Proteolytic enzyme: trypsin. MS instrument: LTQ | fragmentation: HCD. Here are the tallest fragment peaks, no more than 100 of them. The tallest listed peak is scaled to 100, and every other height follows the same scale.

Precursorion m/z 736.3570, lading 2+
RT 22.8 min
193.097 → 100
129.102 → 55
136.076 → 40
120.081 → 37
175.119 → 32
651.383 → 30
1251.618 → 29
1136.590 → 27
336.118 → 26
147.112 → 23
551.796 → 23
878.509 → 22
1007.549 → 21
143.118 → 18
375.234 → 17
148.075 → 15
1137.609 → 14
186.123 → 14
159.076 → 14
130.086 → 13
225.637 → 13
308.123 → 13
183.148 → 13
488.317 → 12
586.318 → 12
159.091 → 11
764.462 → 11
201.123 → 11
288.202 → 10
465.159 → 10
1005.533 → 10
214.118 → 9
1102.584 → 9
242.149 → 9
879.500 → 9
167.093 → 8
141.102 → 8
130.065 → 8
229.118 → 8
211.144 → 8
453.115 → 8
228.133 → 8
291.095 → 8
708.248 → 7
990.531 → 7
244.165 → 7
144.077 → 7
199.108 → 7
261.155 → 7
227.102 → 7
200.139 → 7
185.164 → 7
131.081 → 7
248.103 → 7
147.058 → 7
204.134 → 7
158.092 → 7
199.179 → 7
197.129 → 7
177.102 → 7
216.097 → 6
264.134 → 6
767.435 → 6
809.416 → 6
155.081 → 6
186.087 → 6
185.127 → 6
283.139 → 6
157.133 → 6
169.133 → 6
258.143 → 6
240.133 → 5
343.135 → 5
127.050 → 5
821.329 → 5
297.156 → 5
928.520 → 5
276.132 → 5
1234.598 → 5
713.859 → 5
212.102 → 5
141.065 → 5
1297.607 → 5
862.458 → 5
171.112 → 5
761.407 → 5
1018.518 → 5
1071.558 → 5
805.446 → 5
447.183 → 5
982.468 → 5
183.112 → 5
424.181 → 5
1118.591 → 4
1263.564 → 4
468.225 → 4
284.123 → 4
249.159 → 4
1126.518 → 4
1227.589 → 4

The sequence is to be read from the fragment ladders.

The precursor ion (m/z 736.3570, charge 2+) has a neutral mass of 1470.699 Da.

y ladder, read from the C-terminal end, beginning with water plus a proton (19.018):
y1 175.119: +156.101 = R
y2 288.202: +113.083 = L/I
y3 375.234: +87.032 = S
y4 488.317: +113.083 = L/I
y5 651.383: +163.066 = Y
y6 764.462: +113.079 = L/I
y7 878.509: +114.047 = N
y8 1007.549: +129.040 = E
y9 1136.590: +129.041 = E
y10 1251.618: +115.028 = D
Last y ion to whole peptide (MH+): 220.09 = Y with the terminal +57.02

b ladder, read from the N-terminal end, beginning with a proton (1.007):
b? 336.118: +335.111 = residues not identified by this step
b? 465.159: +129.041 = E
b? 708.248: +243.089 = possibly D + Q, or E + N, or G + W
b? 821.329: +113.081 = L/I

The peptide matched here is [+57.0215]-YDEENIYISIR; its mass is calculated as 1470.699 Da. Note that the steps do not separate L from I.

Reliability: fairly high, 85%
Annotated peaks: 136.076 is Y immonium | 158.092 is y1-17 | 175.119 is y1 | 193.097 is a1 | 288.202 is y2 | 308.123 is a2 | 336.118 is b2 | 375.234 is y3 | 465.159 is b3 | 488.317 is y4 | 651.383 is y5 | 708.248 is b5 | 764.462 is y6 | 821.329 is b6 | 878.509 is y7 | 990.531 is y8-17 | 1007.549 is y8 | 1118.591 is y9-18 | 1136.590 is y9 | 1234.598 is y10-17 | 1251.618 is y10